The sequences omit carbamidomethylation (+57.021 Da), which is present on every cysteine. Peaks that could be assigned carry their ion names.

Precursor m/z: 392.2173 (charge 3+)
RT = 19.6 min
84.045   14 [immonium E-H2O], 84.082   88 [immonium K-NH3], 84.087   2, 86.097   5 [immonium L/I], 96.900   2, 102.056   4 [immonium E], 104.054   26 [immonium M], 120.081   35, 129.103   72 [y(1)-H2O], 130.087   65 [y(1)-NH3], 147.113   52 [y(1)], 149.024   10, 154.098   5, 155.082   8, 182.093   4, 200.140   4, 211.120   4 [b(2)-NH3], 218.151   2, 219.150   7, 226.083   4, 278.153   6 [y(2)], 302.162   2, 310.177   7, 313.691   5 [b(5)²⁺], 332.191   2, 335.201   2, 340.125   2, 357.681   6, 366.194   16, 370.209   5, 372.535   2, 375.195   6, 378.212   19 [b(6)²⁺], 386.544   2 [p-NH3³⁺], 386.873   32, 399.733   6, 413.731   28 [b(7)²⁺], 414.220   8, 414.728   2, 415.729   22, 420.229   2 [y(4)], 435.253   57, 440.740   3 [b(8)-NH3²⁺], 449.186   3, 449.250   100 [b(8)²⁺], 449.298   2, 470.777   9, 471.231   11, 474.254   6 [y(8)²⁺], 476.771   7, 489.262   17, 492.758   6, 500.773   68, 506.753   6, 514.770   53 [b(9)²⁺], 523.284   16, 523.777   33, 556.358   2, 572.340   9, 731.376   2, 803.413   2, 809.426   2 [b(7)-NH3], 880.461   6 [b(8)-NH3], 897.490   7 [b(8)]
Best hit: ARLREEAAMK, 0.99
Modified residues: none; Chemical formula: C48H87N17O15S; Theoretical neutral mass: 1173.6288 Da; Bond coverage: 6 of 9; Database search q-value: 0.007; Taxon: Mus musculus; Residues the ladder does not order: A1-R2, L3-E5

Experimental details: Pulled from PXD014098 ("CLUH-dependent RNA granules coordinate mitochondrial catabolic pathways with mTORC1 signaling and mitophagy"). Biological source: Mus musculus. The sample: material: primary hepatocytes; genotype: liver-specific Cluh knockout. Cleavage enzyme: trypsin. Acquired on Q Exactive with HCD.